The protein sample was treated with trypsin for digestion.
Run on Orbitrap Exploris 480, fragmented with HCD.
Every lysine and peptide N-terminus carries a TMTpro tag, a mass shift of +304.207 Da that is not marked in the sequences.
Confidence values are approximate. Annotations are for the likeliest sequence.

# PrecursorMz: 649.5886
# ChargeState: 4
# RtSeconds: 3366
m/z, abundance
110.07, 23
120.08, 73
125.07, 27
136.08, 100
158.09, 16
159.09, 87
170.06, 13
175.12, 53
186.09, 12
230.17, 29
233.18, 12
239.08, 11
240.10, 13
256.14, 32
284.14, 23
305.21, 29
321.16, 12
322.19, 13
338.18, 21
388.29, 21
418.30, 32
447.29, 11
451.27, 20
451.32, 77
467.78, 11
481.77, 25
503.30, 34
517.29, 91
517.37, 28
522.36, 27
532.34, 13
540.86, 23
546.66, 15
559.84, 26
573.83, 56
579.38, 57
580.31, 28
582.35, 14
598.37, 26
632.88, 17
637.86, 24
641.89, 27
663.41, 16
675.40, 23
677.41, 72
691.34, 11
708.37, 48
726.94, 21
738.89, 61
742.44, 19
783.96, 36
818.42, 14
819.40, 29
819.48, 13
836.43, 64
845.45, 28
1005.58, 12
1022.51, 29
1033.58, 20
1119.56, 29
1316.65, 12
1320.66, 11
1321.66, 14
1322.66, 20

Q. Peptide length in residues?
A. Number of residues: 19.

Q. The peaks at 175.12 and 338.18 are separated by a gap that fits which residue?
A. A gap of 163.06 fits tyrosine (Y), residue mass 163.06.

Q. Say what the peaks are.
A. 175.12: y1 +R; 338.18: y2 +Y; 451.27: y3 +L; 580.31: y4 +E; 708.37: y5 +Q; 836.43: y6 +Q; 1022.51: y7 +W; 1119.56: y8 +P; 418.30: b1 +I; 481.77: b6^2; 1033.58: b7 +A; 517.29: b7^2; 573.83: b8^2 +L; 637.86: b9^2 +Q; 738.89: b11^2 +SD; 158.09: y1-NH3; 321.16: y2-NH3; 691.34: y5-NH3; 818.42: y6-H2O; 819.40: y6-NH3; 1005.58: a7; 256.14: internal PW-CO; 284.14: internal PW; 136.08: immonium Y; 159.09: immonium W; 305.21: whole tag

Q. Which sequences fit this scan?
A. IREGMAALQSDPWQQELYR - 0.99